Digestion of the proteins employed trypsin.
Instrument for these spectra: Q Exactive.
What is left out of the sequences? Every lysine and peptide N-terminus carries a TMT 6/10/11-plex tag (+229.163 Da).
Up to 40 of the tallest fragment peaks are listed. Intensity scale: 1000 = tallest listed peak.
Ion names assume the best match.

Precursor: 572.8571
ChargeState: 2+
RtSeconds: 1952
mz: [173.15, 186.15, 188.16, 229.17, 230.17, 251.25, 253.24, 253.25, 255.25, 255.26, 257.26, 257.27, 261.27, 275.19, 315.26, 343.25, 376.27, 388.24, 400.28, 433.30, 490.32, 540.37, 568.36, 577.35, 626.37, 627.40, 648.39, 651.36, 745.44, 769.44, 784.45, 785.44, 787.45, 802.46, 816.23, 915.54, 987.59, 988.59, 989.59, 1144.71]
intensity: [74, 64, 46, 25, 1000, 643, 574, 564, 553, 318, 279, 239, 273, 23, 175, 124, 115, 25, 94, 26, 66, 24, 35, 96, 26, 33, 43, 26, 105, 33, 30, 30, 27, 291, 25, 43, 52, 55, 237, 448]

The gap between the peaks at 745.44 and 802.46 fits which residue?
The gap equals 57.02 and corresponds to glycine (G), which has a residue mass of 57.02.

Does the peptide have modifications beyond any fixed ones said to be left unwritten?
No, none to report.

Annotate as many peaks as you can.
230.17	tag ion
315.26	a1
343.25	b1
376.27	y1
400.28	b2
490.32	y2
540.37	a4
568.36	b4
577.35	y3
648.39	y4
745.44	y5
769.44	b6
784.45	y6-H2O
785.44	y6-NH3
802.46	y6
1144.71	p

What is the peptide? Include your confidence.
IGPASNK - 0.99

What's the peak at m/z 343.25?
At m/z 343.25: b1, corresponding to the first residue (I), charge 1+.

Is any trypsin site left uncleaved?
Missed cleavages: none.